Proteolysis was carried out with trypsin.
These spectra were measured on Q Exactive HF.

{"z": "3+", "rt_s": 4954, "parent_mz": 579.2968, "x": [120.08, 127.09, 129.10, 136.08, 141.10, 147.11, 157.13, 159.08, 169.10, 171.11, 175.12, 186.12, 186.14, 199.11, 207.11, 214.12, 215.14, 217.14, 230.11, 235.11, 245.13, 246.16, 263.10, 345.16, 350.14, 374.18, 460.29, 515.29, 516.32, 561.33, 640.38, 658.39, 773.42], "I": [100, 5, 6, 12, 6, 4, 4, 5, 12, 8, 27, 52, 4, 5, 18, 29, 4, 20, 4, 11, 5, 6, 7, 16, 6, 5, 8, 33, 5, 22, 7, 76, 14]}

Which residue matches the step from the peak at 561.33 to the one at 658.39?
Gap: 97.06 | Match: proline (P) | Residue mass: 97.05

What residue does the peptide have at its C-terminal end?
Arginine [R].

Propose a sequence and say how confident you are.
NVMIEAASFDPTTIAR, 0.99

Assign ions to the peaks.
120.08 = imm. F | 658.39 = y6 | 186.12 = a2 | 214.12 = b2 | 175.12 = y1 | 561.33 = y5 | 217.14 = int(MI-CO) | 207.11 = int(SF-CO) | 345.16 = b3 | 773.42 = y7 | 235.11 = int(SF) | 460.29 = y4 | 171.11 = int(PT-CO) | 640.38 = y6-H2O | 263.10 = int(FD) | 246.16 = y2 | 350.14 = int(SFD) | 374.18 = int(MIE) | 245.13 = int(MI) | 199.11 = int(PT) | 159.08 = int(AS) | 230.11 = int(AAS) | 215.14 = int(TI)

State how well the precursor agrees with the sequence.
The error is +4.3 ppm, given a calculated m/z of 579.2943.

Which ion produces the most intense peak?
The identity of the m/z 120.08 peak is imm. F: the immonium ion of phenylalanine.